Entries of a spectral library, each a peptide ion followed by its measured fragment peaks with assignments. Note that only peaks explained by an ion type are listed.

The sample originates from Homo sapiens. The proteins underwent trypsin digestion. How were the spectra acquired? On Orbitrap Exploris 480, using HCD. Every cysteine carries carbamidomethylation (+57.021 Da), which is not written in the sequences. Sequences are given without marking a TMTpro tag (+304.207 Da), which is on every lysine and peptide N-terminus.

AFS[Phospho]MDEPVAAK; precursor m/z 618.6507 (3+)
1065.425: I = 19 b6
967.451: I = 61 b6-H3PO4
936.385: I = 9 b5
838.408: I = 47 b5-H3PO4
789.516: I = 10 y5
723.381: I = 22 b4-H3PO4
692.461: I = 17 y4
593.394: I = 100 y3
592.339: I = 21 b3-H3PO4
523.320: I = 12 b2
522.357: I = 61 y2
451.320: I = 61 y1
376.251: I = 46 b1
305.214: I = 21 tag ion
268.166: I = 12 internal PVA
245.077: I = 11 internal DE
197.128: I = 25 internal PV
169.134: I = 65 internal PV-CO
120.081: I = 14 immonium F
How sure: near certain